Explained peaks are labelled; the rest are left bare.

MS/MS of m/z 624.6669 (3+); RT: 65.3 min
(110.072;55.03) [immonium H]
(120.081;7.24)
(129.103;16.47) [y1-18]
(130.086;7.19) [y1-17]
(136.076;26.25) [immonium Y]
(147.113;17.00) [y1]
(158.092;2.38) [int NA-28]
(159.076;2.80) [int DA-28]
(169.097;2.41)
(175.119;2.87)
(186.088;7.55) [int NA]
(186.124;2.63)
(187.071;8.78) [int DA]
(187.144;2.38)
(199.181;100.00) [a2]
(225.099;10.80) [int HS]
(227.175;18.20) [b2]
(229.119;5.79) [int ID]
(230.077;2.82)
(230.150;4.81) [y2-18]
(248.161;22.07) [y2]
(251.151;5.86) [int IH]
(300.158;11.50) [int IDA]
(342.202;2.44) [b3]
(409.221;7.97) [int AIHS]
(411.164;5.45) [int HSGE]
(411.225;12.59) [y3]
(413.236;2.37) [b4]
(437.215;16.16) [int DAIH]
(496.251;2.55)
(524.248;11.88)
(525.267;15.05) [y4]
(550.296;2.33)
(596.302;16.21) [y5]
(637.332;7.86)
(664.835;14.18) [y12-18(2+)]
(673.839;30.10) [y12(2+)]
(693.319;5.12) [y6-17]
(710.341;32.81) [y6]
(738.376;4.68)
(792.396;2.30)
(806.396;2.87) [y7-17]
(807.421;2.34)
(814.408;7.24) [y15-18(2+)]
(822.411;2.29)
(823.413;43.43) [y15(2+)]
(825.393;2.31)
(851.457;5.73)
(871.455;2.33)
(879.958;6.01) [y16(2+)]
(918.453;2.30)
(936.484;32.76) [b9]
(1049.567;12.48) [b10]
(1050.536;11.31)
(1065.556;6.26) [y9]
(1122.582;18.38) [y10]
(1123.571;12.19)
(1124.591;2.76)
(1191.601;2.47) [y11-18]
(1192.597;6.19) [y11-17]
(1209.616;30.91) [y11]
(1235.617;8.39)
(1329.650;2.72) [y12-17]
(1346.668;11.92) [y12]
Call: IIDAIHSGELLNANYTK
Conf.: 99%
Calculated monoisotopic mass: 1870.9789 Da
Mass error: -0.0 ppm
Matched intensity: 87%
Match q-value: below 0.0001
Protein match: phosphoenolpyruvate carboxykinase (ATP) (A0A3Q7JCG7)
Residues: 560-576
Observed mass: 1870.979 Da
Order taken from the database: none

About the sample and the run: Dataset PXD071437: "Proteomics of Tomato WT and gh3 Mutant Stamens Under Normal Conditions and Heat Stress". The sample comes from Solanum lycopersicum. Recorded for this sample: strain: Micro-Tom; material: stamens from 10 mm floral buds. Digestion: trypsin. Source instrument: Q Exactive.